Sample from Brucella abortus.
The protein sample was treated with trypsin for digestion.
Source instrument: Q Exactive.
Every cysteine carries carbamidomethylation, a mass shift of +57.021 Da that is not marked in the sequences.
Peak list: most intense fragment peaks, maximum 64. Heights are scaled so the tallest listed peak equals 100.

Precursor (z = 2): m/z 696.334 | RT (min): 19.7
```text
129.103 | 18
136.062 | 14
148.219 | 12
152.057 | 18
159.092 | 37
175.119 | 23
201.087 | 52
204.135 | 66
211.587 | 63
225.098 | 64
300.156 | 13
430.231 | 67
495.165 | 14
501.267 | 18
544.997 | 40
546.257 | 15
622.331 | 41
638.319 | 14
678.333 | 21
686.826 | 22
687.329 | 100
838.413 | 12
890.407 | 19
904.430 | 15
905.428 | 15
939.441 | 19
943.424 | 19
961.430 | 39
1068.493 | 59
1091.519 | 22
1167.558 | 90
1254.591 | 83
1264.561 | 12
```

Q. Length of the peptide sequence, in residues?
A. Number of residues: 12.

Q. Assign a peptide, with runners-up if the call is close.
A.
1. HSVETTDNAYVR [99%]

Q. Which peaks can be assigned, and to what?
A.
175.119	y1
225.098	b2
622.331	y5
687.329	precursor-H2O++
838.413	y7
939.441	y8
1068.493	y9
1167.558	y10
1254.591	y11
Likely interfering peptide: EAVWHEHAPEGK, charge 2, m/z 695.33; its peaks: b2 201.087, y2 204.135, b3 300.156, y4 430.231, y5 501.267, y8 904.430